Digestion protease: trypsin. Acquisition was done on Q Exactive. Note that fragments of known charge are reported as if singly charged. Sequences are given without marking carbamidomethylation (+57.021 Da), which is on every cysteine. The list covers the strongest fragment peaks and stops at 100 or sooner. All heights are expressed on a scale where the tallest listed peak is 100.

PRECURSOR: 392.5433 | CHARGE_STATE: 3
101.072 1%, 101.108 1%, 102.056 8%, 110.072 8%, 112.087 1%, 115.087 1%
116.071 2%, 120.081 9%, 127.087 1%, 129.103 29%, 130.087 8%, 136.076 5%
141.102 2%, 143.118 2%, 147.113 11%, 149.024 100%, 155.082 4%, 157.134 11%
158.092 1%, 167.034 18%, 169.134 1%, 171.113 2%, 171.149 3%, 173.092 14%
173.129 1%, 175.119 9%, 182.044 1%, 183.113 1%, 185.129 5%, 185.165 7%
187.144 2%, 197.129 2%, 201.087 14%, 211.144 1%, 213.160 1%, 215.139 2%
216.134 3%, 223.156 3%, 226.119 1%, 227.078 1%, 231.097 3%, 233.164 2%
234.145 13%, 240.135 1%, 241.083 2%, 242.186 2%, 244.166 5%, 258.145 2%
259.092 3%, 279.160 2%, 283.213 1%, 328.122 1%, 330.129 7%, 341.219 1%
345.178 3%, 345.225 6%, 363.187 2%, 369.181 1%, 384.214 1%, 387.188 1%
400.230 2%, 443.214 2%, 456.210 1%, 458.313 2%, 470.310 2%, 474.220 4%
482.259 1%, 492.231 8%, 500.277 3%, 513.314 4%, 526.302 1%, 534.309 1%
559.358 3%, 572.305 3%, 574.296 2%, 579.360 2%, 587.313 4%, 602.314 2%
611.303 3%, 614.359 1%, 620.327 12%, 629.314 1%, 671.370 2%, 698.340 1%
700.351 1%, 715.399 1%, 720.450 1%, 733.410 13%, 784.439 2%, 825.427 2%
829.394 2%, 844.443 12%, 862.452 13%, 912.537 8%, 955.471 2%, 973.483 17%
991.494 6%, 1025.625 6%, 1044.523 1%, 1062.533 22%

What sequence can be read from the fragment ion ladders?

The 3+ precursor at m/z 392.5433 corresponds to a neutral mass of 1174.608 Da.

y series, reading in from the C-terminus, initial value water plus a proton (19.018):
y1 147.113: +128.095 = K
y2 234.145: +87.032 = S
y3 363.187: +129.042 = E
y4 492.231: +129.044 = E
y5 620.327: +128.096 = K
y6 733.410: +113.083 = L/I
y7 862.452: +129.042 = E
y8 991.494: +129.042 = E
y9 1062.533: +71.039 = A
MH+ minus the last y ion: 113.08 = L/I

b ions read from the N-terminal end; the starting point is a proton (1.007):
b2 185.129: +184.122 = tentatively A + L/I, order unknown
b4 443.214: +258.085 = tentatively E + E

So the match is LAEELKEESK, and its mass works out to 1174.608 Da. The ladders do not distinguish L from I.

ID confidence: almost certain, 99%
Fragment ions: 101.11 = imm K, 102.06 = imm E, 129.10 = y1-H2O, 130.09 = y1-NH3, 147.11 = y1, 157.13 = a2, 173.09 = y3-H2O++, 185.13 = b2, 216.13 = y2-H2O, 234.15 = y2, 330.13 = internal AEE, 345.18 = y3-H2O, 363.19 = y3, 387.19 = internal KEE, 443.21 = b4, 474.22 = y4-H2O, 492.23 = y4, 602.31 = y5-H2O, 620.33 = y5, 715.40 = y6-H2O, 733.41 = y6, 844.44 = y7-H2O, 862.45 = y7, 973.48 = y8-H2O, 991.49 = y8, 1044.52 = y9-H2O, 1062.53 = y9